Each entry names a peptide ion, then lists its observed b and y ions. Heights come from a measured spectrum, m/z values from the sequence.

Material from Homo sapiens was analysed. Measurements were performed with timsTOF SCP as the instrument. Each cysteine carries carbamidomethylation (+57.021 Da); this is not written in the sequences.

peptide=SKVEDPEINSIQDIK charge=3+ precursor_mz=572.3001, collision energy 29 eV
216.134(290) "b(2)"
260.197(250) "y(2)"
280.140(272) "b(5)^2+"
315.203(275) "b(3)"
328.666(478) "b(6)^2+"
375.224(340) "y(3)"
393.187(331) "b(7)^2+"
409.224(303) "y(7)^2+"
444.245(421) "b(4)"
449.729(403) "b(8)^2+"
465.766(312) "y(8)^2+"
503.282(643) "y(4)"
506.751(278) "b(9)^2+"
550.267(209) "b(10)^2+"
559.272(999) "b(5)"
578.814(640) "y(10)^2+"
616.366(565) "y(5)"
656.325(425) "b(6)"
700.849(284) "y(12)^2+"
703.398(721) "y(6)"
785.368(899) "b(7)"
817.441(699) "y(7)"
898.452(247) "b(8)"
930.525(169) "y(8)"
1012.495(269) "b(9)"
1059.568(272) "y(9)"
1099.527(209) "b(10)"
1212.611(350) "b(11)"

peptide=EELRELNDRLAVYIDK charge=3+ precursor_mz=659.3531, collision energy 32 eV
262.140(519) "y(2)"
375.224(288) "y(3)"
489.293(307) "y(8)^2+"
528.278(207) "b(4)"
538.287(496) "y(4)"
546.806(461) "y(9)^2+"
578.291(407) "b(9)^2+"
637.356(211) "y(5)"
657.320(250) "b(5)"
660.370(284) "y(11)^2+"
670.352(388) "b(11)^2+"
708.393(296) "y(6)"
719.886(519) "b(12)^2+"
724.891(273) "y(12)^2+"
801.418(719) "b(13)^2+"
821.477(238) "y(7)"
857.960(999) "b(14)^2+"
859.483(35) "y(14)^2+"
884.447(165) "b(7)"
915.473(42) "b(15)^2+"
924.005(484) "y(15)^2+"
999.474(138) "b(8)"

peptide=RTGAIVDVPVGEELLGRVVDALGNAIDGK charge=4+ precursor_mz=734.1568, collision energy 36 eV
204.134(96) "y(2)"
299.687(105) "b(6)^2+"
319.161(184) "y(3)"
357.201(151) "b(7)^2+"
386.215(105) "b(4)"
394.219(76) "y(8)^2+"
406.735(109) "b(8)^2+"
429.738(30) "y(9)^2+"
432.245(261) "y(4)"
455.261(86) "b(9)^2+"
499.299(366) "b(5)"
503.282(77) "y(5)"
533.306(89) "b(11)^2+"
597.828(16) "b(12)^2+"
598.367(225) "b(6)"
617.325(52) "y(6)"
662.349(104) "b(13)^2+"
664.370(90) "y(13)^2+"
674.347(460) "y(7)"
692.881(182) "y(14)^2+"
713.394(985) "b(7)"
718.891(111) "b(14)^2+"
749.423(146) "y(15)^2+"
787.431(94) "y(8)"
805.965(173) "y(16)^2+"
812.462(999) "b(8)"
858.468(105) "y(9)"
870.486(196) "y(17)^2+"
881.994(108) "b(17)^2+"
909.515(8) "b(9)"
931.528(62) "b(18)^2+"
935.007(140) "y(18)^2+"
963.518(249) "y(19)^2+"
973.495(27) "y(10)"
981.063(46) "b(19)^2+"
1008.584(138) "b(10)"
1013.052(229) "y(20)^2+"
1038.576(63) "b(20)^2+"
1061.579(333) "y(21)^2+"
1065.605(15) "b(11)"
1072.563(56) "y(11)"
1074.095(113) "b(21)^2+"
1168.626(80) "y(23)^2+"
1171.632(37) "y(12)"
1194.648(36) "b(12)"
1323.690(40) "b(13)"
1436.774(61) "b(14)"
1497.838(23) "y(15)"

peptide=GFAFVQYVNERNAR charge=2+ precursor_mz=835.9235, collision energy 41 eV
276.134(967) "b(3)"
360.199(799) "y(3)"
423.203(715) "b(4)"
516.300(894) "y(4)"
522.271(662) "b(5)"
759.386(95) "y(6)"
1155.547(999) "b(10)"

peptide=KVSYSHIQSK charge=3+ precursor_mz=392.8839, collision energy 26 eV
234.145(559) "y(2)"
306.677(999) "y(5)^2+"
362.203(657) "y(3)"
431.725(999) "y(7)^2+"
475.241(506) "y(8)^2+"
475.287(887) "y(4)"
478.266(276) "b(4)"
612.346(493) "y(5)"
699.378(381) "y(6)"
702.357(506) "b(6)"
862.442(670) "y(7)"

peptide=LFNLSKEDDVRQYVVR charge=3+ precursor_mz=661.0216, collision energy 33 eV
261.160(354) "b(2)"
375.203(795) "b(3)"
460.277(999) "y(7)^2+"
488.287(320) "b(4)"
536.319(354) "y(4)"
575.304(699) "y(9)^2+"
639.826(891) "y(10)^2+"
659.344(246) "b(11)^2+"
664.378(316) "y(5)"
703.414(158) "b(6)"
703.873(529) "y(11)^2+"
747.389(541) "y(12)^2+"
803.931(899) "y(13)^2+"
832.456(229) "b(7)"
860.952(766) "y(14)^2+"
903.973(720) "b(15)^2+"
934.487(83) "y(15)^2+"
1062.510(346) "b(9)"

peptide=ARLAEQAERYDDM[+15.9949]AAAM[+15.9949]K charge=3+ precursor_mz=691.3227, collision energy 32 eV
294.148(559) "y(2)"
341.230(393) "b(3)"
365.185(913) "y(3)"
412.267(426) "b(4)"
507.260(793) "y(5)"
513.278(739) "b(9)^2+"
541.309(586) "b(5)"
602.260(393) "y(10)^2+"
652.323(926) "b(11)^2+"
654.295(453) "y(6)"
669.368(160) "b(6)"
709.837(726) "b(12)^2+"
740.405(306) "b(7)"
769.322(193) "y(7)"
783.354(320) "b(13)^2+"
818.873(773) "b(14)^2+"
854.391(666) "b(15)^2+"
869.448(166) "b(8)"
889.910(999) "b(16)^2+"
963.428(559) "b(17)^2+"

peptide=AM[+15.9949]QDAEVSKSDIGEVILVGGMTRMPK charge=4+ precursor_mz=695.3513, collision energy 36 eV
244.166(810) "y(2)"
347.138(286) "b(3)"
410.712(908) "y(7)^2+"
488.724(621) "b(9)^2+"
488.757(999) "y(9)^2+"
531.307(457) "y(4)"
533.202(55) "b(5)"
545.299(518) "y(10)^2+"
589.753(621) "b(11)^2+"
601.841(914) "y(11)^2+"
632.355(366) "y(5)"
651.375(579) "y(12)^2+"
662.245(274) "b(6)"
739.327(695) "b(14)^2+"
744.407(725) "y(14)^2+"
761.313(615) "b(7)"
788.862(542) "b(15)^2+"
820.417(536) "y(7)"
848.345(317) "b(8)"
877.438(597) "y(8)"
901.979(280) "y(17)^2+"
966.026(341) "y(18)^2+"
976.440(463) "b(9)"
976.507(524) "y(9)"
1009.542(231) "y(19)^2+"
1089.591(311) "y(10)"
1301.743(372) "y(12)"

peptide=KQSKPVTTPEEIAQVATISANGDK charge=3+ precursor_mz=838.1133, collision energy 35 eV
438.725(584) "y(9)^2+"
472.288(281) "b(4)"
504.241(234) "y(5)"
548.803(385) "b(10)^2+"
552.288(355) "y(11)^2+"
591.273(515) "y(6)"
613.325(540) "b(11)^2+"
669.867(199) "b(12)^2+"
704.357(294) "y(7)"
705.385(506) "b(13)^2+"
769.415(770) "b(14)^2+"
769.457(316) "b(7)"
805.405(229) "y(8)"
818.949(999) "b(15)^2+"
821.918(480) "y(16)^2+"
854.467(545) "b(16)^2+"
870.504(225) "b(8)"
872.442(229) "y(17)^2+"
876.442(679) "y(9)"
904.991(307) "b(17)^2+"
975.511(368) "y(10)"
1005.049(117) "b(19)^2+"
1021.026(380) "y(20)^2+"
1040.568(333) "b(20)^2+"
1103.569(272) "y(11)"
1174.606(506) "y(12)"
1287.690(104) "y(13)"
1338.726(264) "b(12)"

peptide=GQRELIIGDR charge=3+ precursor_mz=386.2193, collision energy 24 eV
347.167(577) "y(3)"
460.251(999) "y(4)"
471.231(366) "b(4)"
573.336(999) "y(5)"
584.315(966) "b(5)"
697.399(560) "b(6)"

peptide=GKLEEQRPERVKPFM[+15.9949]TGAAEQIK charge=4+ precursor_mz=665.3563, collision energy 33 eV
260.197(720) "y(2)"
299.208(655) "b(3)"
388.255(893) "y(3)"
428.250(426) "b(4)"
557.293(679) "b(5)"
588.335(565) "y(5)"
659.372(450) "y(6)"
668.850(246) "y(12)^2+"
685.352(909) "b(6)"
716.394(811) "y(7)"
725.910(590) "b(12)^2+"
817.441(999) "y(8)"